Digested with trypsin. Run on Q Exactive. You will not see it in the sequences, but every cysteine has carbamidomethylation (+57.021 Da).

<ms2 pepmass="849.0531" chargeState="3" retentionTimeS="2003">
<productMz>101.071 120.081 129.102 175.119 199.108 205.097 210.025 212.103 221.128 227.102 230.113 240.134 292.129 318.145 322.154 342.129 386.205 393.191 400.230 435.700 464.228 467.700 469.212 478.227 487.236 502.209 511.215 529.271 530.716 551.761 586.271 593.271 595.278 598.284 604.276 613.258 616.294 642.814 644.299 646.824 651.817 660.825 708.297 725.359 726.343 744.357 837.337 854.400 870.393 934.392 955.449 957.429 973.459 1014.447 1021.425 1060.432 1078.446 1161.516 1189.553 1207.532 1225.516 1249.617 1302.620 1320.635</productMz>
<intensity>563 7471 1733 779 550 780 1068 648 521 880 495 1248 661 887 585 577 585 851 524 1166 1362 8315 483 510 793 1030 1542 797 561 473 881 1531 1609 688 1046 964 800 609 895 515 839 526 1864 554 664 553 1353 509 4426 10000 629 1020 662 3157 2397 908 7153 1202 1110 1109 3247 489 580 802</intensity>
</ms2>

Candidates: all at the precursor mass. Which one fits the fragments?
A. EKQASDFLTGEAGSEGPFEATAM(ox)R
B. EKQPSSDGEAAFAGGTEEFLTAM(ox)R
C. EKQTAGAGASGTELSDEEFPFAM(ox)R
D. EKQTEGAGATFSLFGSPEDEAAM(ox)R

EKQTEGAGATFSLFGSPEDEAAM(ox)R, listed as D.

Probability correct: 99%
Explained peaks: 101.071 -> imm Q, 120.081 -> imm F, 175.119 -> y1+, 199.108 -> internal-PE-CO, 205.097 -> internal-FG, 212.103 -> internal-QT-H2O, 227.102 -> internal-PE, 230.113 -> internal-QT, 240.134 -> b2-H2O+, 292.129 -> internal-FGS, 322.154 -> y2+, 342.129 -> internal-PED, 386.205 -> b3+, 393.191 -> y3+, 400.230 -> y4-CH4SO+, 435.700 -> y8-CH4SO++, 464.228 -> y4+, 467.700 -> y8++, 478.227 -> b10-H2O++, 487.236 -> b10++, 502.209 -> y9-H2O++, 511.215 -> y9++, 529.271 -> y5-CH4SO+, 530.716 -> y10-H2O++, 551.761 -> b11-H2O++, 593.271 -> y5+, 595.278 -> b12-H2O++, 598.284 -> b5-H2O+, 604.276 -> b12++, 613.258 -> y11++, 616.294 -> b5+, 644.299 -> y6-CH4SO+, 651.817 -> b13-H2O++, 660.825 -> b13++, 708.297 -> y6+, 725.359 -> b14-H2O++, 726.343 -> b7-H2O+, 744.357 -> b7+, 837.337 -> y7+, 854.400 -> b9-H2O+, 870.393 -> y8-CH4SO+, 934.392 -> y8+, 955.449 -> b10-H2O+, 957.429 -> y9-CH4SO+, 973.459 -> b10+, 1014.447 -> y10-CH4SO+, 1021.425 -> y9+, 1060.432 -> y10-H2O+, 1078.446 -> y10+, 1161.516 -> y11-CH4SO+, 1189.553 -> b12-H2O+, 1225.516 -> y11+, 1302.620 -> b13-H2O+, 1320.635 -> b13+